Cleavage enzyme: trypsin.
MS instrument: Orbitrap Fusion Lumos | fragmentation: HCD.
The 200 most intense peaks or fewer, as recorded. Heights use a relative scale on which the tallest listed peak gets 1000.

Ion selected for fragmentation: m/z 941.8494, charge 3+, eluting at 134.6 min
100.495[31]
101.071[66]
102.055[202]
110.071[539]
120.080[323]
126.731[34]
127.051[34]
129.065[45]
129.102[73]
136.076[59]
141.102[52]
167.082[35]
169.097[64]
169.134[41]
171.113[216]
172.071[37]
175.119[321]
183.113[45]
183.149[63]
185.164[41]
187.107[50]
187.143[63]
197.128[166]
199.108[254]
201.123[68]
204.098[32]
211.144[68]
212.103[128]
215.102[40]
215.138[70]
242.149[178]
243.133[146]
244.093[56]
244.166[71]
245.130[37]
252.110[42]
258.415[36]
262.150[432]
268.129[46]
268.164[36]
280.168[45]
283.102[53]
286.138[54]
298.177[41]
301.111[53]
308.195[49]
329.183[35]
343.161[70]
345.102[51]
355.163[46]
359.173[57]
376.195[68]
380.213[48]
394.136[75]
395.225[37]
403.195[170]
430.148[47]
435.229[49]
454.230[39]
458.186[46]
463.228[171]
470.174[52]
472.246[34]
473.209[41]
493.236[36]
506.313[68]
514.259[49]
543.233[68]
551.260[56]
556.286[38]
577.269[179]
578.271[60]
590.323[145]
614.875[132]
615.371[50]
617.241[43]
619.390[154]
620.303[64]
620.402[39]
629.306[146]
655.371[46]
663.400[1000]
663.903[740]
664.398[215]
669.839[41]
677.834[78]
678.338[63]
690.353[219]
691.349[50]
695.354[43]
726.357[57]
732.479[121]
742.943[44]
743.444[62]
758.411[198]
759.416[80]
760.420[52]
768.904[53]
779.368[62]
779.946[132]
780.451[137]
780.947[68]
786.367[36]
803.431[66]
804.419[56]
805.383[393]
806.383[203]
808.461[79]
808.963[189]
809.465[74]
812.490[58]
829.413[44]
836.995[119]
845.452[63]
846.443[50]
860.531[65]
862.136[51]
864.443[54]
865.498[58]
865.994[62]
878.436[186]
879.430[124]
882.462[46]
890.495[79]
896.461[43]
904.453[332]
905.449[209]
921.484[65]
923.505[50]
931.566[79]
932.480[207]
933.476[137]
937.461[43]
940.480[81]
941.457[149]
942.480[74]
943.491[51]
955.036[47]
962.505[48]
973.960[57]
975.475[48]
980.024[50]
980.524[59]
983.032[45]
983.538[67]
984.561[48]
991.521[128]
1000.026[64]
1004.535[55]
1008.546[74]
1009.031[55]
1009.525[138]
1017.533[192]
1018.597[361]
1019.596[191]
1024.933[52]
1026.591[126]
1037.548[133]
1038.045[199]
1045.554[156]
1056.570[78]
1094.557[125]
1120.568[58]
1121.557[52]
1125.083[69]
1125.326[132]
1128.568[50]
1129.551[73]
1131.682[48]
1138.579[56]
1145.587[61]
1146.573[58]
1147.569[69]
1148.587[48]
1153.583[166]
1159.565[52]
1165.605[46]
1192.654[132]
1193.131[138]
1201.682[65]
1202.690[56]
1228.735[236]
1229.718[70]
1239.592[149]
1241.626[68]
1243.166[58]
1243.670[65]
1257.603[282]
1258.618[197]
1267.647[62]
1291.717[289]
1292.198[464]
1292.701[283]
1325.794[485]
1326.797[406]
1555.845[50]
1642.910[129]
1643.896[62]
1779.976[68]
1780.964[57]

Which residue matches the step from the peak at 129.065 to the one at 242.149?
Subtraction gives 113.084, which matches the residue mass of leucine or isoleucine (L/I) (113.084).

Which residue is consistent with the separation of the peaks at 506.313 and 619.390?
A difference of 113.077 is observed; it matches leucine or isoleucine (L/I), residue mass 113.084.

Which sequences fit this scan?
{"AGIPTSSVFALHSTEPPISAQLLAFLR": 0.99}

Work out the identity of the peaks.
175.119 y1
506.313 y4
619.390 y5
732.479 y6
860.531 y7
931.566 y8
1018.597 y9
1131.682 y10
1228.735 y11
614.875 y11^2+
1325.794 y12
663.400 y12^2+
1642.910 y15
1779.976 y16
890.495 y16^2+
1192.654 y22^2+
1243.166 y23^2+
1291.717 y24^2+
129.065 b2
242.149 b3
1037.548 b21-H2O^2+
1038.045 b21-NH3^2+
1094.557 b22-NH3^2+
101.071 a2
268.129 PTS-H2O internal
268.164 GIP internal
280.168 PIS-H2O internal
286.138 PTS internal
298.177 PIS internal
308.195 PPI internal
395.225 PPIS internal
102.055 imm(E)
110.071 imm(H)
120.080 imm(F)
615.371 y11^2+ iso1
663.903 y12^2+ iso1
1019.596 y9 iso1
1243.670 y23^2+ iso1
1326.797 y12 iso1
1780.964 y16 iso1